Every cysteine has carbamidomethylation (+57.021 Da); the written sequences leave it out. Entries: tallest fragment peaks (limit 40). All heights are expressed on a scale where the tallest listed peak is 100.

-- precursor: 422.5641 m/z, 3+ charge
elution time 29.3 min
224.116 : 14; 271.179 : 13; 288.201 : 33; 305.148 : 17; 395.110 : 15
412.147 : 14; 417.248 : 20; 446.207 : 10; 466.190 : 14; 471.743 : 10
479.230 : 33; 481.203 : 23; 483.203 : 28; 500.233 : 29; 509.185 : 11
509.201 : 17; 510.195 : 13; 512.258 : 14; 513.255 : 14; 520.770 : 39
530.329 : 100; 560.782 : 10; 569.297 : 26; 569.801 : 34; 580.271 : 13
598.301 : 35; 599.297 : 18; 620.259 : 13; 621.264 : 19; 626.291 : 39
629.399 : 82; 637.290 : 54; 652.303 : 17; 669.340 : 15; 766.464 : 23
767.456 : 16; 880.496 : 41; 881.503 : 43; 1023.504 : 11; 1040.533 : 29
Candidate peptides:
- KPCNHVLEIR [0.99]
Mods: only the fixed ones
Molecular formula: C54H92N18O15S
Explained intensity: 63%
Cleavages seen: 8 of 9
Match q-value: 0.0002
Precursor neutral mass: 1264.670 Da
Termini: one end was not made by the enzyme
Fragment assignments:
y(2)-NH3	271.179
y(2)	288.201
y(3)	417.248
b(4)-NH3	483.203
b(4)	500.233
y(8)-NH3++	512.258
y(8)++	520.770
y(4)	530.329
y(9)-NH3++	560.782
y(9)++	569.297
y(9)++ isotope	569.801
b(5)-NH3	620.259
y(5)	629.399
b(5)	637.290
y(6)	766.464
y(7)	880.496
y(7) isotope	881.503
y(8)-NH3	1023.504
y(8)	1040.533

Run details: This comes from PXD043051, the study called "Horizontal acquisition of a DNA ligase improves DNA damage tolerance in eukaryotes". The sample material stems from Adineta vaga. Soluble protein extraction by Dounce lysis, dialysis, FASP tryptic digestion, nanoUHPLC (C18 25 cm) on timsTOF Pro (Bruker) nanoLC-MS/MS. Sample details: material: whole animal soluble protein extract. The proteins were cleaved with trypsin. Spectrometer: timsTOF Pro.